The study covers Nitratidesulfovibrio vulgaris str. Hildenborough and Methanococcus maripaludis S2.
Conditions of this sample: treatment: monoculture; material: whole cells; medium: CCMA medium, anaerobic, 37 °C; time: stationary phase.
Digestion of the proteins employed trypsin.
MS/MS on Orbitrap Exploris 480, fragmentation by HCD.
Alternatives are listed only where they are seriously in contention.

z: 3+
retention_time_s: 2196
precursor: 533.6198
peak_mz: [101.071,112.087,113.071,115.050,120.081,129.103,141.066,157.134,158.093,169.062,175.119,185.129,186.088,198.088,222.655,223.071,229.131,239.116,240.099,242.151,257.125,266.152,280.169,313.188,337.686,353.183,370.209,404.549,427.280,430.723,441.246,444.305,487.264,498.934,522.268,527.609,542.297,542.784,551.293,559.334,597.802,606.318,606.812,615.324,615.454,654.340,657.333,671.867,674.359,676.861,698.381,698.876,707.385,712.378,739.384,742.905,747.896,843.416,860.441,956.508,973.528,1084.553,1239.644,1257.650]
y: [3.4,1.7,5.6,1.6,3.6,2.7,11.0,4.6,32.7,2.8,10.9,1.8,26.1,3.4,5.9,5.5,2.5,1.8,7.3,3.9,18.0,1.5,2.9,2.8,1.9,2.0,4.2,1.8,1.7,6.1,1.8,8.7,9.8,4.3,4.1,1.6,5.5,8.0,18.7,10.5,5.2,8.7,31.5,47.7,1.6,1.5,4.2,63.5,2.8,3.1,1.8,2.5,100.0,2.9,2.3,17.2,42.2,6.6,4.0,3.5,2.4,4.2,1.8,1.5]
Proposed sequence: NAAIQQLWDDIRR, probability 99%
Modified residues: none
Formula: C69H111N23O21
Theoretical neutral mass: 1597.8325 Da
Mass error: +3.2 ppm
Matched intensity: 81%
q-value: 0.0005
Protein match: Methyl-coenzyme M reductase subunit alpha (mcrA, Q6LWZ5)
Location: 95-107
Cleavage: one end was not made by the enzyme
Annotation: y11++ = 707.385 | y10++ = 671.867 | y9++ = 615.324 | a2 = 158.093 | y9-NH3++ = 606.812 | b2 = 186.088 | y8++ = 551.293 | b3 = 257.125 | y12++ = 742.905 | y1 = 175.119 | y4 = 559.334 | y7++ = 487.264 | y9-H2O++ = 606.318 | y3 = 444.305 | y8-NH3++ = 542.784 | b3-NH3 = 240.099 | y6-NH3 = 843.416 | y6++ = 430.723 | y3++ = 222.655 | int(AI-CO) = 157.134 | y8-NH3 = 1084.553 | y5-NH3 = 657.333 | b4 = 370.209 | y6 = 860.441 | int(IQ) = 242.151 | immonium Q = 101.071 | y4++ = 280.169 | int(AIQ) = 313.188 | y5 = 674.359 | b2-NH3 = 169.062 | y11-NH3++ = 698.876 | a3 = 229.131 | y7 = 973.528 | b4-NH3 = 353.183 | y5++ = 337.686 | int(AI) = 185.129 | int(AIQQ) = 441.246 | b3-H2O = 239.116 | y11-H2O++ = 698.381 | y3-NH3 = 427.280 | immonium R-NH3 = 112.087